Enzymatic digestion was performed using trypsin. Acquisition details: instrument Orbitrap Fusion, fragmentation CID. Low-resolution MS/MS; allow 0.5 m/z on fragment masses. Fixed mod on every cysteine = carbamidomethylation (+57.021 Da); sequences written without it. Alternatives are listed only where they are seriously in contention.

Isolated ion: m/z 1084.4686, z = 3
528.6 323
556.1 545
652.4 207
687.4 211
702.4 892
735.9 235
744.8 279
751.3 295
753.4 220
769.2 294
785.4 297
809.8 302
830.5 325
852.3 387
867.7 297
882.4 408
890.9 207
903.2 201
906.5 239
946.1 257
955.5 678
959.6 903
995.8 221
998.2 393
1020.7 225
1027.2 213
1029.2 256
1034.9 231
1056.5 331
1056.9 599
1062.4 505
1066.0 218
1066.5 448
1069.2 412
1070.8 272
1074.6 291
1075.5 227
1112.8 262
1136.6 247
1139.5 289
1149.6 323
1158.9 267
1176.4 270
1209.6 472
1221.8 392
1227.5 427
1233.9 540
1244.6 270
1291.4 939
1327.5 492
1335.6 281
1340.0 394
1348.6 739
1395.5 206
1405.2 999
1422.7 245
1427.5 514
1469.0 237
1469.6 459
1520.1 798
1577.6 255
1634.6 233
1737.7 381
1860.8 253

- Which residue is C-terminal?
  Lysine, symbol K.

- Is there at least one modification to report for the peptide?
  None.

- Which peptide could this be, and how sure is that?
  PDTELNDDDLVDYEEDEAVDEKPSEEIK
Certainty: high
Close rivals: none

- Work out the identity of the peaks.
  b5 = 556.1 | b6-H2O = 652.4 | y12²⁺ = 687.4 | y6 = 702.4 | b13²⁺ = 753.4 | b7 = 785.4 | y14²⁺ = 809.8 | y7 = 830.5 | b15²⁺ = 882.4 | y16²⁺ = 955.5 | y8 = 959.6 | y18²⁺ = 1062.4 | y9 = 1074.6 | y9+i = 1075.5 | y20²⁺ = 1176.4 | b11-H2O = 1209.6 | b11 = 1227.5 | y21²⁺ = 1233.9 | y11 = 1244.6 | y22²⁺ = 1291.4 | y23²⁺ = 1348.6 | y24²⁺ = 1405.2 | y25²⁺ = 1469.6 | y26²⁺ = 1520.1 | y27²⁺ = 1577.6 | b14 = 1634.6 | b16-H2O = 1860.8

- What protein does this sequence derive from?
  RNA helicase (AB1Y20_005435, A0AB34J456), residues 2 to 29.

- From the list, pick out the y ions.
  y6, y7, y8, y9, y11, y12, y14, y16, y18, y20, y21, y22, y23, y24, y25, y26 and y27.